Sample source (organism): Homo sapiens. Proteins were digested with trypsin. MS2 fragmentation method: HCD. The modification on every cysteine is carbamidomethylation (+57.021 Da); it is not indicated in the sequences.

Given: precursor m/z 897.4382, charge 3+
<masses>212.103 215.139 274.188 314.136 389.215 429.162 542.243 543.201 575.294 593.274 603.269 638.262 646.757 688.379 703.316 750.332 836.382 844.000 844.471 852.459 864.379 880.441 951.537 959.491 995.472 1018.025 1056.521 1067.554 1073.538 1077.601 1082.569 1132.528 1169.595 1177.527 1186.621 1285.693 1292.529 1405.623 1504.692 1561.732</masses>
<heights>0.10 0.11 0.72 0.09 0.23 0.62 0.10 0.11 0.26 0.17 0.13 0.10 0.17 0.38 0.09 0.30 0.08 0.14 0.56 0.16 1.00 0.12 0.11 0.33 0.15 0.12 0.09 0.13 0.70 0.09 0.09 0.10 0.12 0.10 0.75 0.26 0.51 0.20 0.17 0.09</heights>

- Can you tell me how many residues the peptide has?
  Peptide length = 23 residues.

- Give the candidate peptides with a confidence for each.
  RNCATFNPTDDLVLNDGVLWDVR [0.99]

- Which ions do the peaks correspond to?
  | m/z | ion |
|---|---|
| 274.188 | y2+ |
| 389.215 | y3+ |
| 575.294 | y4+ |
| 688.379 | y5+ |
| 844.471 | y7+ |
| 959.491 | y8+ |
| 1073.538 | y9+ |
| 1186.621 | y10+ |
| 1285.693 | y11+ |
| 603.269 | b5+ |
| 750.332 | b6+ |
| 864.379 | b7+ |
| 1177.527 | b10+ |
| 1292.529 | b11+ |
| 1405.623 | b12+ |
| 703.316 | b12++ |
| 1504.692 | b13+ |
| 1056.521 | y9-NH3+ |
| 1169.595 | y10-NH3+ |
| 638.262 | b11-NH3++ |
| 836.382 | a7+ |
| 212.103 | internal NP |
| 314.136 | internal PTD |
| 429.162 | internal PTDD |
| 542.243 | internal PTDDL |

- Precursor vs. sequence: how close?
  We calculate m/z 897.4379, so the error is +0.3 ppm.

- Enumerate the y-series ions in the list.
  y2, y3, y4, y5, y7, y8, y9, y10 and y11.

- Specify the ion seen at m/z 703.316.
  m/z 703.316 = b12++; the first 12 residues (RNCATFNPTDDL), charge 2+.

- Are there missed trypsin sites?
  missed=1; after R1.